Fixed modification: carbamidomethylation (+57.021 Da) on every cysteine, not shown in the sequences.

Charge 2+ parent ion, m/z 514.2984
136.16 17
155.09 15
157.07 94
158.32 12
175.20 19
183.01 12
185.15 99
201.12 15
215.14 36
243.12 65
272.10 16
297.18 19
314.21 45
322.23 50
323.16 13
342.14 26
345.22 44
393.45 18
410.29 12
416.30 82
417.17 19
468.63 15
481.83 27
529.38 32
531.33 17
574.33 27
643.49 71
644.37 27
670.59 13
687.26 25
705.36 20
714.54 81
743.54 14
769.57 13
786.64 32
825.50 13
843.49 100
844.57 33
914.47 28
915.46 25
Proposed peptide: LAEANLAGIR
Confidence in the match: very high
Modified residues: none
Elemental formula: C44H78N14O14
Monoisotopic mass: 1026.5822 Da
Share of listed intensity explained: 64%
Cleavages seen: 8 of 9
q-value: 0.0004
Species: Methylorubrum extorquens
Observed mass: 1026.582 Da
Order not shown by the fragments: G8-I9
Peak assignments: 843.49: y8; 185.15: b2; 157.07: a2 or y1-H2O; 416.30: y4; 714.54: y7; 643.49: y6; 322.23: y6++; 314.21: b3; 345.22: y3; 844.57: y8 M+1; 529.38: y5; 914.47: y9; 644.37: y6 M+1; 175.20: y1; 297.18: b3-NH3; 417.17: y4 M+1; 825.50: y8-H2O or a9

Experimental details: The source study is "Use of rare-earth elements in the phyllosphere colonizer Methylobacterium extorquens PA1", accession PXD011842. The sample is from Methylorubrum extorquens PA1. Recorded for this sample: strain: PA1; material: bacterial cells. Proteins were cut into peptides with trypsin. Spectra were acquired by HCD fragmentation; the instrument was Orbitrap Fusion. Fragment tolerance: 0.5 m/z.